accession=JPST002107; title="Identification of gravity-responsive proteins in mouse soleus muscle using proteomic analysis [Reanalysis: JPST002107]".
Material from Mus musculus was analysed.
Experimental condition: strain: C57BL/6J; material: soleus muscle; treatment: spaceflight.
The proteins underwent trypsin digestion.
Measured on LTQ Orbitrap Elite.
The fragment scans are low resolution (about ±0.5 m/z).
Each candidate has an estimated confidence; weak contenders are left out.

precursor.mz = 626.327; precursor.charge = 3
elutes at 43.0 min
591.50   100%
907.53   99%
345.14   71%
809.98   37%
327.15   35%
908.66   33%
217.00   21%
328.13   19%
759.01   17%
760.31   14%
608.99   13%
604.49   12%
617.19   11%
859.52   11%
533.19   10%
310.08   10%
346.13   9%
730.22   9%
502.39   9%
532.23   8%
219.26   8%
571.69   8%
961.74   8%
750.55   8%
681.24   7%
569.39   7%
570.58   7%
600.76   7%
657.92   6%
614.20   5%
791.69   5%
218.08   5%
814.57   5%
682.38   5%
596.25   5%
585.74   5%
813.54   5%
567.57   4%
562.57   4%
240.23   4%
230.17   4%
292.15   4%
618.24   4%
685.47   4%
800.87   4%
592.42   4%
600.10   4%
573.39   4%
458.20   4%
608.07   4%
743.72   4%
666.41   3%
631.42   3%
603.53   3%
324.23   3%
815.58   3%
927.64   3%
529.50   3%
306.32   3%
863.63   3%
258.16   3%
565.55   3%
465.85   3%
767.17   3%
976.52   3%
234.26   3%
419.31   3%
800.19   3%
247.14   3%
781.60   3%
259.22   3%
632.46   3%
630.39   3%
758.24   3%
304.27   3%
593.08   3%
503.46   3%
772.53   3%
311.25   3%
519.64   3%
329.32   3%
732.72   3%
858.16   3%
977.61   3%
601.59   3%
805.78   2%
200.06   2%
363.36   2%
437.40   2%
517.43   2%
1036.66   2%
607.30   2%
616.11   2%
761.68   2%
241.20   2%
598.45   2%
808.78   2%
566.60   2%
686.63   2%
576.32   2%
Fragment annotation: 345.14 b4; 809.98 y14 2+; 327.15 b4-H2O; 617.19 b11 2+; 502.39 b14 3+; 532.23 y9 2+; 258.16 b3
Interpretation: SGLSSRVQFRNQGSEPK
Estimated confidence: probable, 95%
Competing matches: none
Matched intensity: 20%
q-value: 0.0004
Observed mass: 1875.959 Da
Order not fixed by the main ion series: S1-L3, S5-Q8, F9-N11, Q12-S14, E15-K17